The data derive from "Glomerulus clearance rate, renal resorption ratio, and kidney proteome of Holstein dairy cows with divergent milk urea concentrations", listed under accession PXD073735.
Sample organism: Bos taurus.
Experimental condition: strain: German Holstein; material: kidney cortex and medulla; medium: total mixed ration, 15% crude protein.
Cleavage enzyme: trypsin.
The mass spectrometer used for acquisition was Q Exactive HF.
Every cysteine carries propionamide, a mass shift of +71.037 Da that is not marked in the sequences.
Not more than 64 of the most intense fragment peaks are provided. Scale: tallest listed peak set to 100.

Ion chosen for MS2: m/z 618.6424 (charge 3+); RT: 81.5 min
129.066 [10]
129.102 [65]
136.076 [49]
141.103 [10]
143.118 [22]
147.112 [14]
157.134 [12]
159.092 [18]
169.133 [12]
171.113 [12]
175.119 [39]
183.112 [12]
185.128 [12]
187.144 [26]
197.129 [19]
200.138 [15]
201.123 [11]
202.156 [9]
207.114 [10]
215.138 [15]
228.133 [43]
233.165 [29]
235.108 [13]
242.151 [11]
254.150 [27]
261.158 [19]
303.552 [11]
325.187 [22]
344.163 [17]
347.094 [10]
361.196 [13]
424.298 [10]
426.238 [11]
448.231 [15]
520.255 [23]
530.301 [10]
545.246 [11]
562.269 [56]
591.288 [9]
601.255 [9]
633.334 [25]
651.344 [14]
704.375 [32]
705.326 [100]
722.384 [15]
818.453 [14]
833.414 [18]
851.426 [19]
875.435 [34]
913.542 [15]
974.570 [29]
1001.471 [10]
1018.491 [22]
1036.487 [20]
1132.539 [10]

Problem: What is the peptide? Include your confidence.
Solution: ESLAHLAEQGLE[Methyl]NSWR
Certainty: 90%
Runners-up: nothing close

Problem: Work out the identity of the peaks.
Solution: 175.12 is y_1; 361.20 is y_2; 448.23 is y_3; 562.27 is y_4; 705.33 is y_5; 875.44 is y_7; 1132.54 is y_9; 651.34 is b_6; 722.38 is b_7; 851.43 is b_8; 1036.49 is b_10; 545.25 is y_4-NH3; 344.16 is y_5-H2O(2+); 520.26 is b_5-H2O; 633.33 is b_6-H2O; 704.38 is b_7-H2O; 833.41 is b_8-H2O; 1018.49 is b_10-H2O; 143.12 is internal-GL-CO; 157.13 is internal-LA-CO; 171.11 is internal-GL; 183.11 is internal-SL-H2O; 185.13 is internal-LA; 201.12 is internal-SL; 159.09 is imm. W

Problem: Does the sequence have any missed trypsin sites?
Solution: It has none.

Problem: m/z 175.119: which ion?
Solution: At m/z 175.119 the ion is y_1, which denotes the last residue (R), charge 1+.

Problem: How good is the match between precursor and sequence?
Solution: By calculation the m/z is 618.6429, which means an error of -0.8 ppm.

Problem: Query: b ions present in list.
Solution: b6, b7, b8 and b10.